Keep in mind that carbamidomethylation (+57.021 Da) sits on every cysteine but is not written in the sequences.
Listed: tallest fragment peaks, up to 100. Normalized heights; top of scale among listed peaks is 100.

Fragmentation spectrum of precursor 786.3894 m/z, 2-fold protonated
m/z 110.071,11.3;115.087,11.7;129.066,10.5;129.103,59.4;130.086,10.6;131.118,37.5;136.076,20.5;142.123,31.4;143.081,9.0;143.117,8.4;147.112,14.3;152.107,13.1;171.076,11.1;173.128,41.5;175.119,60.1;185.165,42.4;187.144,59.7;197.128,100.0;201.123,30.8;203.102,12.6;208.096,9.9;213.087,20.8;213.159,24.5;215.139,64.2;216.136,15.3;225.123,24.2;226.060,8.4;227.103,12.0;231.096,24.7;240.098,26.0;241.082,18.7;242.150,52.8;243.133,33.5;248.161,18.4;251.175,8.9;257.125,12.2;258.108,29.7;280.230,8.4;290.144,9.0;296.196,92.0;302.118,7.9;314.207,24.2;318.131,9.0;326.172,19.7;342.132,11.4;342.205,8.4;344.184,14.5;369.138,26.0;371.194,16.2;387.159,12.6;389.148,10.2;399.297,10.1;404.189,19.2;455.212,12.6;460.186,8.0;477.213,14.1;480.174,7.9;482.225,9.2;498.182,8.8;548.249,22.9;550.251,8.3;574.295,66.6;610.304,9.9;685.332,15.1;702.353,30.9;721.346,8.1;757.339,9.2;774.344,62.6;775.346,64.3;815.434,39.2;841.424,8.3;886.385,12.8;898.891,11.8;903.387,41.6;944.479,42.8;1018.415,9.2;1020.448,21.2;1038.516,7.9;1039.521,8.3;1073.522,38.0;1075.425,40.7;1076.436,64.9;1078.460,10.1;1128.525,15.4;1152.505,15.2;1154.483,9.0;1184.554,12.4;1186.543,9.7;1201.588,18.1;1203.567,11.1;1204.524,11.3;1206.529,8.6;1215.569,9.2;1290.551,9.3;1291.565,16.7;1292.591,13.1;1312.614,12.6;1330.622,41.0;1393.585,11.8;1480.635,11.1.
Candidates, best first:
1. LQEQEELQGLNDR - almost certain
Formula: C64H106N20O26
Calculated mass: 1570.7587 Da
Matched intensity: 24%
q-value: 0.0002
From protein: Lamin (RRG08_045260, A0AAE1A198)
Residues: 48-60
Measured neutral mass: 1570.764 Da
Fragment matches:
ion	m/z
y(1)	175.119
y(2)	290.144
y(3)	404.189
y(5)	574.295
y(6)	702.353
y(7)	815.434
y(8)	944.479
y(9)	1073.522
y(10)	1201.588
y(11)	1330.622
b(2)	242.150
b(3)	371.194
b(6)	757.339
y(3)-NH3	387.159
y(6)-NH3	685.332
y(10)-NH3	1184.554
y(11)-H2O	1312.614
b(2)-NH3	225.123
b(4)-NH3	482.225

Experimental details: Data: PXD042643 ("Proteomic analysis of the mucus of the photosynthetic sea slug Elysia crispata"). The sample derives from Elysia crispata. Experimental condition: material: mucus; time: adult. The peptides result from digestion with trypsin. Acquired on Q Exactive with HCD.